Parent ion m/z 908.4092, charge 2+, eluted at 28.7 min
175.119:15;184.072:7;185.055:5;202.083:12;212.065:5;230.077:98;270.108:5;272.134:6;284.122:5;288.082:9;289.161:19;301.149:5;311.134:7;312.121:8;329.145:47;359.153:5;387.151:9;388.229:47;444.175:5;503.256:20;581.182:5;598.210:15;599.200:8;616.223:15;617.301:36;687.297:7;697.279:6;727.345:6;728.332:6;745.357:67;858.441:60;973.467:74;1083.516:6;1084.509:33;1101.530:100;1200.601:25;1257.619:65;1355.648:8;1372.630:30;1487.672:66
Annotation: {"y1+": 175.119, "a2+": 202.083, "b2-H2O+": 212.065, "b2+": 230.077, "y2-NH3+": 272.134, "int(DDG)": 288.082, "y2+": 289.161, "a3+": 301.149, "b3-H2O+": 311.134, "b3-NH3+": 312.121, "b3+": 329.145, "int(VDDG)": 387.151, "y3+": 388.229, "b4+": 444.175, "y4+": 503.256, "b6-H2O+": 598.210, "b6+": 616.223, "y5+": 617.301, "b7-H2O+": 697.279, "y6-H2O+": 727.345, "y6-NH3+": 728.332, "y6+": 745.357, "y7+": 858.441, "y8+": 973.467, "y9-H2O+": 1083.516, "y9-NH3+": 1084.509, "y9+": 1101.530, "y10+": 1200.601, "y11+": 1257.619, "y13+": 1487.672}
Possible sequences: {"NDVDDGVQDIQNDVNR": 0.99}
Modifications: none | Elemental formula: C71H114N24O32 | Mass error: +0.4 ppm | Intensity explained: 91% | Cleavages seen: 14 of 15 | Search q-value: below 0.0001 | Stretches of unproven order: N1-D2

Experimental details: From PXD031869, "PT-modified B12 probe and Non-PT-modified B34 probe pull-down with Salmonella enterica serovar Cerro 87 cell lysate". The sample was obtained from Salmonella enterica subsp. enterica serovar Cerro. Experimental condition: strain: Cerro 87; material: cell lysate pull-down; medium: LB; treatment: PT-modified DNA probe B12 pull-down. The proteins had been digested by trypsin. Source instrument: Q Exactive.